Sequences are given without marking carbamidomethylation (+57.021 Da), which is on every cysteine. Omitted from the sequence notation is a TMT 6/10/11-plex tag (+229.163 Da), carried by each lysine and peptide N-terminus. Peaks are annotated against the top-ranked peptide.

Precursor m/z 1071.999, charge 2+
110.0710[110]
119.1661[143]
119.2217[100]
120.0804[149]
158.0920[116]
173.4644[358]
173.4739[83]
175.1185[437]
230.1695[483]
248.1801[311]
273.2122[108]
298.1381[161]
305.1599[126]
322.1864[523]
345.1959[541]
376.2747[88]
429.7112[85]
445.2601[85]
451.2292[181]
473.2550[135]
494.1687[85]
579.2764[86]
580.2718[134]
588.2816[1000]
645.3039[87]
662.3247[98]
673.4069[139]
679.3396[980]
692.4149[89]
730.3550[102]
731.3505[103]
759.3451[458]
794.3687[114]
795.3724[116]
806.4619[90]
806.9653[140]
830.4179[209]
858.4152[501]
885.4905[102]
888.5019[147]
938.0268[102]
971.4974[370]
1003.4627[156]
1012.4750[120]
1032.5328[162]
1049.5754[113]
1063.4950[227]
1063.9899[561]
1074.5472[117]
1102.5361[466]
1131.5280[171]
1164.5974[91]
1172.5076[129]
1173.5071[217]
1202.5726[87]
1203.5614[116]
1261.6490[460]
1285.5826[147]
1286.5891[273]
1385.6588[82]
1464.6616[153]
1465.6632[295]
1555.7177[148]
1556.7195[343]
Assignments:
b3: 588.2816
y5: 679.3396
precursor-NH3(2+) iso1: 1063.9899
b1: 345.1959
y2: 322.1864
b6: 858.4152
cleaved tag: 230.1695
b5: 759.3451
y1: 175.1185
b7: 971.4974
precursor-NH3(2+): 1063.4950
a6: 830.4179
y3: 451.2292
b8: 1131.5280
b11: 1464.6616
Imm-F: 120.0804
y13: 1555.7177
y10: 1285.5826
b2: 473.2550
y4: 580.2718
y9: 1172.5076
y2-NH3: 305.1599
y8: 1012.4750
y6 iso1: 795.3724
y1-NH3: 158.0920
y6: 794.3687
a5: 731.3505
b4: 645.3039
b9: 1202.5726
a2: 445.2601
internal-CAFD: 494.1687
Ranked matches:
#1 DQDGNVLCAFDVEEFR	near certain
Formula: C89[13C]4H140N23[15N]O32S; Matched intensity: 61%; Backbone bonds with an ion: 15 of 15; Neutral mass: 2141.983 Da; Residues whose order the peaks leave open: none

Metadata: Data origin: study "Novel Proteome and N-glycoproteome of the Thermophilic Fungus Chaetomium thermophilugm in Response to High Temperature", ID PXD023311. The biological source of the sample is Thermochaetoides thermophila. Sample details: strain: CGMCC 3.17990; material: mycelium; medium: CCM medium; time: 3 days growth; temperature: 30, 50 and 55 °C mixed in one TMT set; fraction: 3. Protease used: trypsin. Instrument: Q Exactive Plus, HCD.